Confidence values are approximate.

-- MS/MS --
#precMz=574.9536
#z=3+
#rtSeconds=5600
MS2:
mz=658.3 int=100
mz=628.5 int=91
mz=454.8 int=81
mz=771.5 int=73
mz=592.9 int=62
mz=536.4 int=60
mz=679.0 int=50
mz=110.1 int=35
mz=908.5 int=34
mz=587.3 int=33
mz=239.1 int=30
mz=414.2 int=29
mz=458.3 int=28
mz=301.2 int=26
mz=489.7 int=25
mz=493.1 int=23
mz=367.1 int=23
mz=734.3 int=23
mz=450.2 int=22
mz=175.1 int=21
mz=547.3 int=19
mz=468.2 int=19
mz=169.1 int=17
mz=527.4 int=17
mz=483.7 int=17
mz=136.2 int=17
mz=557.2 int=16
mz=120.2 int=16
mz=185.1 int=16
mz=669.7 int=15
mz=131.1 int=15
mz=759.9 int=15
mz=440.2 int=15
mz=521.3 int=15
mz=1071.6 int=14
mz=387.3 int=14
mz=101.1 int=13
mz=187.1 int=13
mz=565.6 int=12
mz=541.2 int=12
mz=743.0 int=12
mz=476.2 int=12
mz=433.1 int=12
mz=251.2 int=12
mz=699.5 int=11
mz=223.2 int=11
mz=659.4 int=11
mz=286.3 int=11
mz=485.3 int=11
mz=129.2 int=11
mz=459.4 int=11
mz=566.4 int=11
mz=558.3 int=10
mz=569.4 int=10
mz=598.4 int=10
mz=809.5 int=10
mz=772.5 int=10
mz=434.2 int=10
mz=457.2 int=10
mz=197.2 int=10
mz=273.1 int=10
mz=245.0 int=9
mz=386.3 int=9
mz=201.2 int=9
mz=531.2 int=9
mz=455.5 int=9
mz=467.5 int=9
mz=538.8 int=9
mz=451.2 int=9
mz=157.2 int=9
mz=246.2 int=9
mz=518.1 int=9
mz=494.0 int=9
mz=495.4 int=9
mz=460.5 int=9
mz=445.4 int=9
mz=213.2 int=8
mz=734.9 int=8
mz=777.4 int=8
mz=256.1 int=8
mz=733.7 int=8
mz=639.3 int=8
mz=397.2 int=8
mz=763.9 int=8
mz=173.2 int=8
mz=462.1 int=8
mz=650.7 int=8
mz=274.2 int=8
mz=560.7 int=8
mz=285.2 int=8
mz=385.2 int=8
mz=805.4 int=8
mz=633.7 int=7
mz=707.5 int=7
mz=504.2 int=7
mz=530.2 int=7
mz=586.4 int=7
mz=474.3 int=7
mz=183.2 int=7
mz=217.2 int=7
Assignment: SC[Trioxidation]QTALYHIAEALVR
Posterior probability: 0.85
Modifications: trioxidation on C2; Molecular formula: C73H119N21O25S; Calculated mass: 1721.8407 Da; Mass error: -1.0 ppm; Bonds covered: 12 of 14; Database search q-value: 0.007; Measured neutral mass: 1721.839 Da
Interpreted peaks:
* 110.1 = immonium H
* 136.2 = immonium Y
* 175.1 = y1
* 239.1 = b2
* 256.1 = y2-H2O
* 367.1 = b3
* 386.3 = y7^2
* 387.3 = y3
* 450.2 = b4-H2O
* 454.8 = y8^2
* 458.3 = y4
* 459.4 = y4+i
* 468.2 = b4
* 536.4 = y9^2
* 587.3 = y5
* 592.9 = y10^2
* 628.5 = y11^2
* 658.3 = y6
* 659.4 = y6+i
* 679.0 = y12^2
* 743.0 = y13^2
* 771.5 = y7
* 772.5 = y7+i
* 908.5 = y8
* 1071.6 = y9

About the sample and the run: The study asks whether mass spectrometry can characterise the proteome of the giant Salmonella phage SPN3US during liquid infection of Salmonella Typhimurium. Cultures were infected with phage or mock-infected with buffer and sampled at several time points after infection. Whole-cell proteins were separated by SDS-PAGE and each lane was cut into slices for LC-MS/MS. Conditions of this sample: organism: Salmonella enterica serovar Typhimurium; material: cells; medium: M9CA medium with glucose. Enzymatic digestion was performed using trypsin. Note that the instrument was Orbitrap Fusion Lumos. Fragment m/z values are accurate only to about 0.5.